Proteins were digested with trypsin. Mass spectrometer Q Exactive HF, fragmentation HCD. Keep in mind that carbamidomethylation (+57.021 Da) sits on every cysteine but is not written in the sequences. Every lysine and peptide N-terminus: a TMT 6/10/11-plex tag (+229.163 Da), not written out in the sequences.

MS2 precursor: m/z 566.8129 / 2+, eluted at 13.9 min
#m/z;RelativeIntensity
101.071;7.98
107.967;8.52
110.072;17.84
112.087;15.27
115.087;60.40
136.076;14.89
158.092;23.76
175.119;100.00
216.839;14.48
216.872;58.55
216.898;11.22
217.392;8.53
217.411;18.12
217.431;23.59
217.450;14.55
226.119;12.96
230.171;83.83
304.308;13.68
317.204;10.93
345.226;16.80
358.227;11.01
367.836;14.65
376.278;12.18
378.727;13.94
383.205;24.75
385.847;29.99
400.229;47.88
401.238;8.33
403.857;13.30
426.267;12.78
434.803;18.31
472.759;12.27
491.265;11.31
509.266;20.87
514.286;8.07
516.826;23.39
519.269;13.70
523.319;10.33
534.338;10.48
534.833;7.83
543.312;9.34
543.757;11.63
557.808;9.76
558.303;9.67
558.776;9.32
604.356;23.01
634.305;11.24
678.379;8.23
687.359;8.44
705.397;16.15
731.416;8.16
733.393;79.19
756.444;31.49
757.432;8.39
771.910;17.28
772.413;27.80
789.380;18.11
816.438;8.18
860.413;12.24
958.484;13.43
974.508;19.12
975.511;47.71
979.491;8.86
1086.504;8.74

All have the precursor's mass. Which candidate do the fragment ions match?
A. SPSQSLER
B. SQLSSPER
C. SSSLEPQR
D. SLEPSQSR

Candidate C.

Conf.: 0.90
Interpreted peaks: 101.07: imm. Q; 112.09: imm. R-NH3; 158.09: y1-NH3; 175.12: y1; 230.17: whole tag; 317.20: b1; 383.21: y3-NH3; 400.23: y3; 491.27: b3; 557.81: precursor-H2O++; 558.30: precursor-NH3++; 604.36: b4; 705.40: a5; 733.39: b5